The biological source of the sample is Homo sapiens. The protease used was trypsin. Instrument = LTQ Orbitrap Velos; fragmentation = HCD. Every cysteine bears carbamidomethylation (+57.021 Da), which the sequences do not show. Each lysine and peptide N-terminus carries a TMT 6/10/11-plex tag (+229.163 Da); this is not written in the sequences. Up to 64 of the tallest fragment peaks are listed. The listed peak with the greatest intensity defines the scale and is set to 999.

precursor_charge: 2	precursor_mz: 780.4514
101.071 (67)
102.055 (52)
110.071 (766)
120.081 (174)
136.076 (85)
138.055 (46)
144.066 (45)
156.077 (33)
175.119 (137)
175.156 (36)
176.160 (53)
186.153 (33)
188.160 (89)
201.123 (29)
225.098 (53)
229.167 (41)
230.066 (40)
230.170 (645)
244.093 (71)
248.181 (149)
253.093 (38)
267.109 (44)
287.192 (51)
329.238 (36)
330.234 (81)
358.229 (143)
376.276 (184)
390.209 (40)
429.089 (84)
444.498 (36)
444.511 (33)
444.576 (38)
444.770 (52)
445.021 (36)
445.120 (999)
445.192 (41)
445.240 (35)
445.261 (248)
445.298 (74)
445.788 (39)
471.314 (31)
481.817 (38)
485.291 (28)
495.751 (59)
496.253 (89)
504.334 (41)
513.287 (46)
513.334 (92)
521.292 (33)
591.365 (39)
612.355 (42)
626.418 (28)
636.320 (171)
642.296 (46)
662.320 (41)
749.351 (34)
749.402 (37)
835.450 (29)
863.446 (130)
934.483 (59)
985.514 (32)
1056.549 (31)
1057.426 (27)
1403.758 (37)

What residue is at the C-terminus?
That is lysine (K).

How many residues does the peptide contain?
Residue count: 9.

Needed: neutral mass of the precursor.
First m/z − 1.00728, then × 2: 1558.888 Da.

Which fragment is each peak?
101.071 imm. Q, 110.071 imm. H, 136.076 imm. Y, 230.170 whole tag, 330.234 a1, 358.229 b1, 376.276 y1, 513.334 y2, 521.292 b2, 626.418 y3, 636.320 b3, 749.402 b4, 835.450 a5, 863.446 b5, 934.483 b6

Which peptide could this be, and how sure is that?
QYDLNALHK (confident)

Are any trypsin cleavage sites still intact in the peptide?
Zero missed sites.

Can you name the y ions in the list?
y1, y2 and y3.

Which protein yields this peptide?
Semenogelin-2 (SEMG2, Q02383), residues 84 to 92; the same sequence is also encoded elsewhere (other genes: 1).